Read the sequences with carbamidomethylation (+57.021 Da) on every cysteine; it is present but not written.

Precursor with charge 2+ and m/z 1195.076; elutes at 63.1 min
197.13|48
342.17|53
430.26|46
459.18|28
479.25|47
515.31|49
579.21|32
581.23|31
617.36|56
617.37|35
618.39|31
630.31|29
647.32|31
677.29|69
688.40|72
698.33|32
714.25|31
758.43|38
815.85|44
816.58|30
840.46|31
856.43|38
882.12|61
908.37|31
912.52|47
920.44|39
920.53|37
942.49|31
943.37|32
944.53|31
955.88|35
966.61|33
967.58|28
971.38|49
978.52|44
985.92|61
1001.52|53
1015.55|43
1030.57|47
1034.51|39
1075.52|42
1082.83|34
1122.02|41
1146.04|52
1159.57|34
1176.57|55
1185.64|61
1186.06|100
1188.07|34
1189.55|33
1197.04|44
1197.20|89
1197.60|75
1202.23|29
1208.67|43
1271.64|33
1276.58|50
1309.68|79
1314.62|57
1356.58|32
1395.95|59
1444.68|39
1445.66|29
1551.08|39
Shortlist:
#1 VPAFYCCFETVAANAAGASAALK (possible)
Measured neutral mass: 2388.137 Da
Explained peaks: 617.36 = y7, 688.40 = y8, 944.53 = y11, 1015.55 = y12, 197.13 = b2, 1356.58 = b11-H2O, 1186.06 = prec-H2O++

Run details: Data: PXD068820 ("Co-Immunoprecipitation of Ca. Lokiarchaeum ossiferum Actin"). Organism(s): Candidatus Lokiarchaeum ossiferum. Sample details: material: formaldehyde-crosslinked cell lysate; treatment: IgG beads (control); extract: immunoprecipitation, on-bead digest. The enzyme used for digestion was trypsin. Recorded on timsTOF HT.